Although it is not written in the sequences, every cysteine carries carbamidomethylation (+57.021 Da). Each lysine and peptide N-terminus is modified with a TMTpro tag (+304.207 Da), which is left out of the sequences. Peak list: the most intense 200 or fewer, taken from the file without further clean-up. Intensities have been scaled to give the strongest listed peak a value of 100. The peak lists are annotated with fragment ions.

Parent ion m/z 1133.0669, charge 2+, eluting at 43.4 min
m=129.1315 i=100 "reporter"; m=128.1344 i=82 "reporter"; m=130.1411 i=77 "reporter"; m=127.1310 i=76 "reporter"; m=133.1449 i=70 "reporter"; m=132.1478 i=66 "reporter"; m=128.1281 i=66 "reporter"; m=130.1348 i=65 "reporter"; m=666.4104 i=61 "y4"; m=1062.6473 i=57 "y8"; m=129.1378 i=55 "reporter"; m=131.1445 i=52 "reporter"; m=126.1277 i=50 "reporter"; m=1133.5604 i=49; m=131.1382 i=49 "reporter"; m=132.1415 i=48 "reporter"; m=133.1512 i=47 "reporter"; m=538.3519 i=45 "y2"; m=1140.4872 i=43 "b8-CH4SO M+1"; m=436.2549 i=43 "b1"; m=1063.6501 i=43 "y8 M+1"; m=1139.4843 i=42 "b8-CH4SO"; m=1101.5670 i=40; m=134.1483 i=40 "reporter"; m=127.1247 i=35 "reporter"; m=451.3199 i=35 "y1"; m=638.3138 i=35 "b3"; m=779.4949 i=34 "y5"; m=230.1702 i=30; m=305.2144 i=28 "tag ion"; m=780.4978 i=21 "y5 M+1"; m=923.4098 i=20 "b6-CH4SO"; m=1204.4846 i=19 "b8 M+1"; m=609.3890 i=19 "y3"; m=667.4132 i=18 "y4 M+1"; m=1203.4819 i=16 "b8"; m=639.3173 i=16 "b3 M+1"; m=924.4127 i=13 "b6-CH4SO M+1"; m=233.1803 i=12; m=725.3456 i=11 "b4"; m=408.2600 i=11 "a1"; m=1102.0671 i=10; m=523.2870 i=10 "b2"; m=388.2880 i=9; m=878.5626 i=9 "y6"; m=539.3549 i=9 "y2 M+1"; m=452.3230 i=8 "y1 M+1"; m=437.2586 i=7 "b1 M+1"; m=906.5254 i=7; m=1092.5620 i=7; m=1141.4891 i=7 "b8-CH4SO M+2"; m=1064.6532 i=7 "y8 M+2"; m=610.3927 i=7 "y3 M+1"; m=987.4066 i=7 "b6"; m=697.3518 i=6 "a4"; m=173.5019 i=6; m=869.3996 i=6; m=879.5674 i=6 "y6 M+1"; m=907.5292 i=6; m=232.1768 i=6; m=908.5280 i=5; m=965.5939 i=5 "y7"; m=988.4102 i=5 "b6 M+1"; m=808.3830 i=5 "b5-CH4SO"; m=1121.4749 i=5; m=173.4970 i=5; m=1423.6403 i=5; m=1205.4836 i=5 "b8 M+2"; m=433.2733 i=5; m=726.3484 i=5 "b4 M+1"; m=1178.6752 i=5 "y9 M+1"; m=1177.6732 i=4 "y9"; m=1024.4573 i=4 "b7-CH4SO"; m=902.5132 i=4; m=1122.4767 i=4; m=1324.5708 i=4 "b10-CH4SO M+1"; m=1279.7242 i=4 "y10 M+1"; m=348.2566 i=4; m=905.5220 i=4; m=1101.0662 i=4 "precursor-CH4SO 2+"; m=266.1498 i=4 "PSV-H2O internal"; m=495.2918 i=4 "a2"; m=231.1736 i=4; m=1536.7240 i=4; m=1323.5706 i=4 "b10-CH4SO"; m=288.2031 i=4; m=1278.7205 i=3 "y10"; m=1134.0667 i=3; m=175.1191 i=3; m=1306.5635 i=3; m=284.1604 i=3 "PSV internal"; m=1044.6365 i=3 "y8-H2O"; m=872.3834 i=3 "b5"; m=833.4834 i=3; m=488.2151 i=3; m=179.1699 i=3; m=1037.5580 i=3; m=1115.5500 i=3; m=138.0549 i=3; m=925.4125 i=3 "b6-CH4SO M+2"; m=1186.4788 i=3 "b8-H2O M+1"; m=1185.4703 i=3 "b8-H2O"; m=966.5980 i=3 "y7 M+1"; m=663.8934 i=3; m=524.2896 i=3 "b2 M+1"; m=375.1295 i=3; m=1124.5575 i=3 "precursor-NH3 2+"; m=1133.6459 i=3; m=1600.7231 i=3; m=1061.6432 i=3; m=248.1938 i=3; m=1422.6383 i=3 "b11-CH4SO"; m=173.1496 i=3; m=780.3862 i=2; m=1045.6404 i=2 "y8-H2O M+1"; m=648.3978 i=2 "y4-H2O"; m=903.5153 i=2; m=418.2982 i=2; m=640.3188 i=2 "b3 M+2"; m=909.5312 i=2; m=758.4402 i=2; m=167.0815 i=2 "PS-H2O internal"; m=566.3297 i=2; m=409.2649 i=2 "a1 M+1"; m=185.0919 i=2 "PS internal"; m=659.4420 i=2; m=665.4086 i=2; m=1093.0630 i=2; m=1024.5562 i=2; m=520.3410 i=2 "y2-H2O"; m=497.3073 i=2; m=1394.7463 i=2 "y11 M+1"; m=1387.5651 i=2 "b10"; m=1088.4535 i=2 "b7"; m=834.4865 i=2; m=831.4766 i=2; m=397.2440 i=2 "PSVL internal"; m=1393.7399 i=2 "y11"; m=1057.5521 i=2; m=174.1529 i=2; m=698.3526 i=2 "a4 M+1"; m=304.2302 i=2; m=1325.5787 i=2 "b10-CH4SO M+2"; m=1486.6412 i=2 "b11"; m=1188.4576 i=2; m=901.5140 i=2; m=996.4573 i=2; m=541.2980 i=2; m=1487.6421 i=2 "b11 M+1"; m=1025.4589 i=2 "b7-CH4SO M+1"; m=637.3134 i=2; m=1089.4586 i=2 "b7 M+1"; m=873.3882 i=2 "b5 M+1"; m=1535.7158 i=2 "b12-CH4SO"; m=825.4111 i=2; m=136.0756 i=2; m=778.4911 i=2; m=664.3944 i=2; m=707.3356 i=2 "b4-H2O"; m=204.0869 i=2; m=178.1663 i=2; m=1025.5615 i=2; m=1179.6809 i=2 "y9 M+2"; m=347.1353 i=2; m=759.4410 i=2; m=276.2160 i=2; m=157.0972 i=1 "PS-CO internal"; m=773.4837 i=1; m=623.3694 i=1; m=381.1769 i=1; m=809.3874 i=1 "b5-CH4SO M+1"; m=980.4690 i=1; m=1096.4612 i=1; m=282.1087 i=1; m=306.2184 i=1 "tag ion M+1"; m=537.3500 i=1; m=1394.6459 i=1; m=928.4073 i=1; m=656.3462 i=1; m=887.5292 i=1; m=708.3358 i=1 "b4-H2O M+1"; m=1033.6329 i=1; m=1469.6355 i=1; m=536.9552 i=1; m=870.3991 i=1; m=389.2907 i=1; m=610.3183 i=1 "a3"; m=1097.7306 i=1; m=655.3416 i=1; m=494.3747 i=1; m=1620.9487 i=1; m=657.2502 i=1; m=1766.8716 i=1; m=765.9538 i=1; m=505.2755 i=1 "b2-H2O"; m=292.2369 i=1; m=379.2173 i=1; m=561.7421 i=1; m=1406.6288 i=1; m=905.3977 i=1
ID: MSDSM(+15.99)DTDPSVLGASK 0.99
Formula: C81[13C]14H159N19[15N]4O35S2; Precursor error: +1.4 ppm; Bonds covered: 15 of 15; Protein: Ras-related protein Rab-3B (Rab3b, Q63941); Precursor neutral mass: 2264.119 Da; Residues whose order the peaks leave open: none

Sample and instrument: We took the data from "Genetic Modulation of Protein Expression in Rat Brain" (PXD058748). The specimen is from Rattus norvegicus. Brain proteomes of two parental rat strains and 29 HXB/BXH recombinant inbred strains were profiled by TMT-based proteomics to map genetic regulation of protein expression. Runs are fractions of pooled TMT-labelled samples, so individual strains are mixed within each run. Sample conditions: material: whole brain. The sample was digested using trypsin. The spectra come from Orbitrap Fusion, and fragmentation was by HCD.